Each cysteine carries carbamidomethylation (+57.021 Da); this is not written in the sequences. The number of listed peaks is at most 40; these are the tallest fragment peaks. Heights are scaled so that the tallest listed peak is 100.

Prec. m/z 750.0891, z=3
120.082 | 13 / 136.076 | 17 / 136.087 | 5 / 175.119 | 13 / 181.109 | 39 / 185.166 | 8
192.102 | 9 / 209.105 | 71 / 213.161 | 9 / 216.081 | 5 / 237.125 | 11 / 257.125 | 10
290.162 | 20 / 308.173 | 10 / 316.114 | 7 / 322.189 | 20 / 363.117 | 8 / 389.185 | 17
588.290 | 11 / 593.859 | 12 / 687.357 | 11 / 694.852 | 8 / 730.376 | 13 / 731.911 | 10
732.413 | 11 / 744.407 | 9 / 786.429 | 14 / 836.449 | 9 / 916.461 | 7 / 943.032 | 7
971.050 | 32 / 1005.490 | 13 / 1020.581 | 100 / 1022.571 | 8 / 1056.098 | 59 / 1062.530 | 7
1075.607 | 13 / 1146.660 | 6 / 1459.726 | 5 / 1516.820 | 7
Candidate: HAVGLVRPVSVAFEVVHEFR, probability 99%
Chemical formula: C104H162N30O26
Calculated monoisotopic mass: 2247.2277 Da
Bonds covered: 10 of 19
Measured neutral mass: 2247.245 Da
Residues whose order the peaks leave open: G4-V6, R7-A12, F13-E14, H17-E18
Marked peaks:
120.082 | 13 <Imm-F> / 136.076 | 17 <unknown> / 136.087 | 5 <unknown> / 175.119 | 13 <y1> / 181.109 | 39 <a2> / 185.166 | 8 <internal-LV-28>
192.102 | 9 <unknown> / 209.105 | 71 <b2> / 213.161 | 9 <internal-LV> / 216.081 | 5 <unknown> / 237.125 | 11 <unknown> / 257.125 | 10 <unknown>
290.162 | 20 <b3-18> / 308.173 | 10 <b3> / 316.114 | 7 <unknown> / 322.189 | 20 <y2> / 363.117 | 8 <unknown> / 389.185 | 17 <unknown>
588.290 | 11 <y4> / 593.859 | 12 <b12^2+> / 687.357 | 11 <y5> / 694.852 | 8 <unknown> / 730.376 | 13 <unknown> / 731.911 | 10 <b14^2+>
732.413 | 11 <b14^2+ isotope> / 744.407 | 9 <precursor-17^3+> / 786.429 | 14 <y6> / 836.449 | 9 <y14^2+> / 916.461 | 7 <unknown> / 943.032 | 7 <unknown>
971.050 | 32 <y17^2+> / 1005.490 | 13 <unknown> / 1020.581 | 100 <y18^2+> / 1022.571 | 8 <unknown> / 1056.098 | 59 <y19^2+> / 1062.530 | 7 <y8>
1075.607 | 13 <unknown> / 1146.660 | 6 <unknown> / 1459.726 | 5 <unknown> / 1516.820 | 7 <unknown>

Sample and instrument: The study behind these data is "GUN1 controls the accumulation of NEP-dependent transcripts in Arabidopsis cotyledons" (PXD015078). The sample originates from Arabidopsis thaliana. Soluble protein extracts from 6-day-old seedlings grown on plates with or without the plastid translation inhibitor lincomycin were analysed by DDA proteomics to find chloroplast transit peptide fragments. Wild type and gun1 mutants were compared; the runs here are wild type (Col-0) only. Proteins were proteolysed with trypsin. For these measurements the instrument was Q Exactive.